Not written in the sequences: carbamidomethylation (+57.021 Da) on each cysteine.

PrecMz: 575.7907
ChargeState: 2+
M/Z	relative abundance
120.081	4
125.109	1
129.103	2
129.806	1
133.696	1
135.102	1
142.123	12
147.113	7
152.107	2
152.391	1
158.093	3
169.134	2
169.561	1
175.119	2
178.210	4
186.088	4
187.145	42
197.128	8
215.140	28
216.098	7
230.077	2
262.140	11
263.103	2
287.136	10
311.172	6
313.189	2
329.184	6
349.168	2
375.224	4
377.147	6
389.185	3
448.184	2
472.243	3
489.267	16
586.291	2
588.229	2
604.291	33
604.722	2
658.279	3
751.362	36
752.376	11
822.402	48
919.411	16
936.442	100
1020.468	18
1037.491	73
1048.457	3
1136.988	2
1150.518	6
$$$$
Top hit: ITNAFDNLDK (0.99)
Share of listed intensity explained: 88%
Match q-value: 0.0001
Peak labels:
120.08  Imm-F
129.10  y1-H2O
147.11  y1
158.09  internal-NA-CO
186.09  internal-NA
187.15  a2
197.13  b2-H2O
215.14  b2
216.10  internal-TN
230.08  internal-DN
262.14  y2
263.10  internal-FD
287.14  internal-TNA
311.17  b3-H2O
329.18  b3
375.22  y3
377.15  internal-FDN
448.18  internal-NAFD
472.24  y4-NH3
489.27  y4
586.29  y5-H2O
604.29  y5
751.36  y6
822.40  y7
919.41  y8-NH3
936.44  y8
1020.47  y9-NH3
1037.49  y9

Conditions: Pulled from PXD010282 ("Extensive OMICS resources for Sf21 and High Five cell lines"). Organisms in this study: Spodoptera frugiperda and Trichoplusia ni. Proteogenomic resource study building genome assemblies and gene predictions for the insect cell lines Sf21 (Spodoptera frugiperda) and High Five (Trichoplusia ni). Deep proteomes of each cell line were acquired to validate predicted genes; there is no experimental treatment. Recorded for this sample: strain: High Five; material: cells; extract: tryptic peptides, high pH reversed-phase prefractionated; method: MaxQuant Andromeda peak list, HCD FTMS. Peptides were produced with trypsin as the protease. Multiply charged fragments may be listed at their singly charged m/z, since the data were charge-deconvoluted.